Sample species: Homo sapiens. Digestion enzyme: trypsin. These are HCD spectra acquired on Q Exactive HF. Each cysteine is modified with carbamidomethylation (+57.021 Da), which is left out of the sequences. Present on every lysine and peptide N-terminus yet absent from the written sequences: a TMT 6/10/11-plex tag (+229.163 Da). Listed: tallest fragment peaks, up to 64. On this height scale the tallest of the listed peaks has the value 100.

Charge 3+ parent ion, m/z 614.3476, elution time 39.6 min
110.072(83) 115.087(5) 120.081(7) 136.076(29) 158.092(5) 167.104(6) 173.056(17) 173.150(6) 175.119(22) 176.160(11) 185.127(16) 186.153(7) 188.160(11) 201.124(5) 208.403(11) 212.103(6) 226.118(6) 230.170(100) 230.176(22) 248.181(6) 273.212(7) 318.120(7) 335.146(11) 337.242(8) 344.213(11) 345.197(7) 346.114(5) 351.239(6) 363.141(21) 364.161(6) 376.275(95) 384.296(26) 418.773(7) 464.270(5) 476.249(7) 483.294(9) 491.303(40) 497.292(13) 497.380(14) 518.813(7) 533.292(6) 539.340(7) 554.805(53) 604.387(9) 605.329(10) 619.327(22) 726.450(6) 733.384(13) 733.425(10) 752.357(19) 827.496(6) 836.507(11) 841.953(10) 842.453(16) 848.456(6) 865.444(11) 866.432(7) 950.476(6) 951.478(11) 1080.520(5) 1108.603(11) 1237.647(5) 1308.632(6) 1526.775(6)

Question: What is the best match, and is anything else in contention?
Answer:
* NKYEDEIN[Deamidated]K: 0.99

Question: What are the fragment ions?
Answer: 376.275 = y1, 491.303 = y2, 604.387 = y3, 733.425 = y4, 848.456 = y5, 344.213 = b1, 351.239 = b2²⁺, 497.292 = b4²⁺, 1108.603 = b5, 554.805 = b5²⁺, 1237.647 = b6, 619.327 = b6²⁺, 733.384 = b8²⁺, 136.076 = immonium Y, 230.170 = whole tag